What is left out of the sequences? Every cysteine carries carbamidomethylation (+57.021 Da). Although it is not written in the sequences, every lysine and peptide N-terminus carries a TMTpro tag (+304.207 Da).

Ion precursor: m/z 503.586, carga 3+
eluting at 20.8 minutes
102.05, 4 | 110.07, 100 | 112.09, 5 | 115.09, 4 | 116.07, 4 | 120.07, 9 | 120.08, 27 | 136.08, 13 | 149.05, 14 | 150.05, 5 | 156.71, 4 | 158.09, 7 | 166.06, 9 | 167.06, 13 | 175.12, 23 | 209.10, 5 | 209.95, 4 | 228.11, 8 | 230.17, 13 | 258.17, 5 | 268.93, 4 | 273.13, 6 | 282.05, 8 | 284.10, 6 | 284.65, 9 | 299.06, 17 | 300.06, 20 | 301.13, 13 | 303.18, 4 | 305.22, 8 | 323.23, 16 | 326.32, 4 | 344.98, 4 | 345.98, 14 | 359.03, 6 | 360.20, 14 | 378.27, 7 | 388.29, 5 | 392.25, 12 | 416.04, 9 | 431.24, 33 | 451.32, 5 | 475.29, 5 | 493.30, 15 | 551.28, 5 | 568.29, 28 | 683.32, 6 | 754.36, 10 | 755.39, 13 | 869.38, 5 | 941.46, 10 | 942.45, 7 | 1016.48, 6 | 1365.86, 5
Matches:
1. STFDADHAGQR: 0.99
PTMs: only the fixed ones; Formula: C57[13C]7H98N18[15N]2O22; Calculated monoisotopic mass: 1507.7340 Da; Explained intensity: 55%; Bond coverage: 10 of 10; Organism: Mus musculus; Neutral mass: 1507.736 Da; Order not shown by the fragments: none
Ion assignments:
102.05, 4 = n/a | 110.07, 100 = H immonium | 112.09, 5 = R-NH3 immonium | 115.09, 4 = n/a | 116.07, 4 = n/a | 120.07, 9 = n/a | 120.08, 27 = F immonium | 136.08, 13 = n/a | 149.05, 14 = n/a | 150.05, 5 = n/a | 156.71, 4 = n/a | 158.09, 7 = y1-NH3 | 166.06, 9 = n/a | 167.06, 13 = n/a | 175.12, 23 = y1 | 209.10, 5 = int HA | 209.95, 4 = n/a | 228.11, 8 = n/a | 230.17, 13 = n/a | 258.17, 5 = n/a | 268.93, 4 = n/a | 273.13, 6 = n/a | 282.05, 8 = n/a | 284.10, 6 = n/a | 284.65, 9 = y5^2 | 299.06, 17 = n/a | 300.06, 20 = n/a | 301.13, 13 = n/a | 303.18, 4 = y2 | 305.22, 8 = intact tag | 323.23, 16 = n/a | 326.32, 4 = n/a | 344.98, 4 = n/a | 345.98, 14 = n/a | 359.03, 6 = n/a | 360.20, 14 = y3 | 378.27, 7 = n/a | 388.29, 5 = n/a | 392.25, 12 = b1 | 416.04, 9 = n/a | 431.24, 33 = y4 | 451.32, 5 = n/a | 475.29, 5 = b2-H2O | 493.30, 15 = b2 | 551.28, 5 = n/a | 568.29, 28 = y5 | 683.32, 6 = y6 | 754.36, 10 = y7 | 755.39, 13 = b4 | 869.38, 5 = y8 | 941.46, 10 = b6 | 942.45, 7 = n/a | 1016.48, 6 = n/a | 1365.86, 5 = n/a

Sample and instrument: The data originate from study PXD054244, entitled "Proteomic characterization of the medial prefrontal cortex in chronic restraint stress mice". In terms of species, the sample is from Mus musculus. Conditions of this sample: material: medial prefrontal cortex. The proteins were cleaved with trypsin. Run on Orbitrap Fusion Lumos.